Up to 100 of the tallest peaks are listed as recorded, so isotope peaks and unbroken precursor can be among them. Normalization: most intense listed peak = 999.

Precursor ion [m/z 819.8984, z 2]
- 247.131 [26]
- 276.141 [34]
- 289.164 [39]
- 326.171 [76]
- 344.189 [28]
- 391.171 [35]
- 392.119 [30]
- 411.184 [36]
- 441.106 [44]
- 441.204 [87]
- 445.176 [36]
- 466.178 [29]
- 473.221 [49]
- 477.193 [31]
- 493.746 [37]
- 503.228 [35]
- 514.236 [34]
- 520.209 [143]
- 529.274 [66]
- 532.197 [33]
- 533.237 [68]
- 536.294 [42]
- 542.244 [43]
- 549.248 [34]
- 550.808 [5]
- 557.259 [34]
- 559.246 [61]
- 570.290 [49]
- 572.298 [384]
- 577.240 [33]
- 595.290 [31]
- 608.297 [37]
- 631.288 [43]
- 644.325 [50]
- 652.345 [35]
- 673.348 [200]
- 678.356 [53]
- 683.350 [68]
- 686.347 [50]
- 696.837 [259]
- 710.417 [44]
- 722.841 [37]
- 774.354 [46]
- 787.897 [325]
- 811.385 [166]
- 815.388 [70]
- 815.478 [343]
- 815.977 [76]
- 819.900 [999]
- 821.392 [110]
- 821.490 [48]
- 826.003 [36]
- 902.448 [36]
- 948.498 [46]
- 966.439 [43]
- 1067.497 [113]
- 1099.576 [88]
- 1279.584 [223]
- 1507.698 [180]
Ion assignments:
y2 247.131
b2 276.141
int PDI 326.171
b3 391.171
int M[Oxidation]DE 392.119
int PDID 441.204
b4 520.209
a5 549.248
y5 572.298
b5 577.240
b11-H2O(2+) 631.288
y6 673.348
b12(2+) 696.837
b7-CH4SO 774.354
prec-CH4SO(2+) 787.897
prec-NH3(2+) 811.385
prec(2+) 819.900
b8-CH4SO 902.448
y8 948.498
b8 966.439
b9 1067.497
b11 1279.584
b13 1507.698
Match: KM[Oxidation]DEGNFKTPDIDL
Chance of being right: 0.99
PTMs: oxidation on M2
Formula: C70H111N17O26S
Bond coverage: 10 of 13
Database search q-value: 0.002
Observed mass: 1637.782 Da

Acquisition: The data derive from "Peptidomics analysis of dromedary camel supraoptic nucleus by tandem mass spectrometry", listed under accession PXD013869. Species sampled: Camelus dromedarius. The sample: run type: fraction series; material: supraoptic nucleus; setting: summer; extract: aqueous 2,5-dihydroxybenzoic acid extract, C18 HPLC fraction. There was no protease digestion in this experiment. MS used: impact HD.